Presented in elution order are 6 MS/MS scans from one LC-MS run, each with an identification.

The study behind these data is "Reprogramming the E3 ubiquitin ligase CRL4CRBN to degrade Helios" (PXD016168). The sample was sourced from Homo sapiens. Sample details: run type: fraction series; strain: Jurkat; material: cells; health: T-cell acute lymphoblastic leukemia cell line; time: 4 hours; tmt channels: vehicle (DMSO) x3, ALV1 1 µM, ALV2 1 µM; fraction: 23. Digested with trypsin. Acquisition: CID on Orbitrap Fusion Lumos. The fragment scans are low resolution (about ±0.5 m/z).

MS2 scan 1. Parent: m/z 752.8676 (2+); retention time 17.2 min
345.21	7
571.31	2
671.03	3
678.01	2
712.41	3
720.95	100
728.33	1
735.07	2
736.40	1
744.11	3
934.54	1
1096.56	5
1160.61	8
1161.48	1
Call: [+229.1629]-DPEQQM[+15.9949]ELNR
Estimated probability: 90%
From protein: Low-density lipoprotein receptor class A domain-containing protein 4 (LDLRAD4, O15165)
Precursor neutral mass: 1503.721 Da
Assigned peaks: y9 = 1160.61, b1 = 345.21, b3 = 571.31, precursor-H2O^2+ = 744.11, y9 isotope = 1161.48

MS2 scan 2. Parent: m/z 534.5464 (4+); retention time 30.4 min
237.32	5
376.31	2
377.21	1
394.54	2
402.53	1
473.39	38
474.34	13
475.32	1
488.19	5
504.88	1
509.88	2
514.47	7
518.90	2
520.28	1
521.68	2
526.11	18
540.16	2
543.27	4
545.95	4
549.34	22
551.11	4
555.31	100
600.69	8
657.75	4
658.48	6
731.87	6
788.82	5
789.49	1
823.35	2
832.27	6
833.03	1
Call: [+229.1629]-K[+229.1629]AEPSEVDM[+15.9949]NSPK[+229.1629]
Estimated probability: 99%
From protein: Nucleolar RNA helicase 2 (DDX21, Q9NR30)
Precursor neutral mass: 2134.156 Da
Assigned peaks: y2 = 473.39, y2^2+ = 237.32, b2 = 658.48, b6^2+ = 551.11, b7^2+ = 600.69, b8^2+ = 657.75, b11^2+ = 832.27, y3-NH3 = 543.27, y2 isotope = 474.34

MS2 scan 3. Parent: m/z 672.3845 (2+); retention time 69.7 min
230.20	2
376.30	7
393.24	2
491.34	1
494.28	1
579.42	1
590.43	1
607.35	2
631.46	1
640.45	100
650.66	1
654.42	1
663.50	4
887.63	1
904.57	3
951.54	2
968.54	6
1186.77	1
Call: [+229.1629]-YTIM[+15.9949]VDK[+229.1629]
Estimated probability: 90%
From protein: Condensin-2 complex subunit D3 (NCAPD3, P42695)
Precursor neutral mass: 1342.754 Da
Assigned peaks: y1 = 376.30, y2 = 491.34, y3 = 590.43, b1 = 393.24, b2 = 494.28, b3 = 607.35, b6 = 968.54, a3 = 579.42, precursor-H2O^2+ = 663.50

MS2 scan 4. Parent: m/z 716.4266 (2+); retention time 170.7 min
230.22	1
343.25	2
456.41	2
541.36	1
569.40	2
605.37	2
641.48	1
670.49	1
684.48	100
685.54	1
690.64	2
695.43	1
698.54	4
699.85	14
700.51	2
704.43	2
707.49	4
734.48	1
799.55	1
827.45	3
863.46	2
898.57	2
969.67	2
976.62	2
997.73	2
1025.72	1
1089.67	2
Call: [+229.1629]-LLLEEAVM[+15.9949]LR
Estimated probability: 90%
From protein: SWI/SNF-related matrix-associated actin-dependent regulator of chromatin subfamily A-like protein 1 (SMARCAL1, Q9NZC9)
Precursor neutral mass: 1430.839 Da
Assigned peaks: y9 = 1089.67, b1 = 343.25, b2 = 456.41, b4 = 698.54, b5 = 827.45, b6 = 898.57, precursor-H2O^2+ = 707.49

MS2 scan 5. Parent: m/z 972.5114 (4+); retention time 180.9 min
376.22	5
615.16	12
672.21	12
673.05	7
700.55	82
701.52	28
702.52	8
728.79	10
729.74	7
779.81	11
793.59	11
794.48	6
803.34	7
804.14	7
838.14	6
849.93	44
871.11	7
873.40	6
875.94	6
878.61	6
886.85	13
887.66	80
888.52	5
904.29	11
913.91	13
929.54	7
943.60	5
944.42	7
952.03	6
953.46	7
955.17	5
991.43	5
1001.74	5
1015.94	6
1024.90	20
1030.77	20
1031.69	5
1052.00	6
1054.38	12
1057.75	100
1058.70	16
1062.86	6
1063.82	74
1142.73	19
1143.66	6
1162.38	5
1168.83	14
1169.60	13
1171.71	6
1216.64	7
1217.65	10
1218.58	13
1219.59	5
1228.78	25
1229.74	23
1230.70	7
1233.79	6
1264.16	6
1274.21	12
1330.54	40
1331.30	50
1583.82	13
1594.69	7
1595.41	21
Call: [+229.1629]-LENVLFGPHDC[+57.0215]SHAPPDGYPIIPTSGSVPVQK[+229.1629]
Estimated probability: 90%
From protein: Exosome complex component 10 (EXOSC10, Q01780)
Precursor neutral mass: 3886.016 Da
Assigned peaks: y1 = 376.22, y4 = 700.55, y7 = 943.60, y8 = 1030.77, y10 = 1228.78, y10^2+ = 615.16, y16^2+ = 944.42, b14^2+ = 904.29, b19^2+ = 1168.83, b19^3+ = 779.81, b22^2+ = 1330.54, b28^2+ = 1594.69, y6 or y15^2+ = 886.85, y4 isotope = 701.52, y8 isotope = 1031.69, y10 isotope = 1229.74

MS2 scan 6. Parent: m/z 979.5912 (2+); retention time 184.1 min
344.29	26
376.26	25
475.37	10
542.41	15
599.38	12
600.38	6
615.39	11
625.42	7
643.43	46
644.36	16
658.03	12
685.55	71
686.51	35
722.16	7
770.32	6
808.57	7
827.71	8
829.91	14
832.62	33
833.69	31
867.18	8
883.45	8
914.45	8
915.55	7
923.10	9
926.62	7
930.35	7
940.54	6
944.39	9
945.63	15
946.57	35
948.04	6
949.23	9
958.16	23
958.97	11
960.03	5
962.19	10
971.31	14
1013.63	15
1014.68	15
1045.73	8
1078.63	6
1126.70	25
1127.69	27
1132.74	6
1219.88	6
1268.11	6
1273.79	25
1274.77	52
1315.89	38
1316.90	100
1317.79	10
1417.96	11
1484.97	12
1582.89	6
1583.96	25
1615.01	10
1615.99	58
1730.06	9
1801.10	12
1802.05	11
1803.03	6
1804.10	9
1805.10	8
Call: [+229.1629]-NPTTPSSVIFPLVK[+229.1629]
Estimated probability: 99%
From protein: Mis18-binding protein 1 (MIS18BP1, Q6P0N0)
Precursor neutral mass: 1957.168 Da
Assigned peaks: y1 = 376.26, y2 = 475.37, y4 = 685.55, y5 = 832.62, y6 = 945.63, y10 = 1315.89, y13 = 1615.01, b1 = 344.29, b3 = 542.41, b4 = 643.43, b7 = 914.45, b8 = 1013.63, b9 = 1126.70, b10 = 1273.79, b13 = 1582.89, b4-H2O = 625.42, a4 = 615.39, b4 isotope = 644.36, y4 isotope = 686.51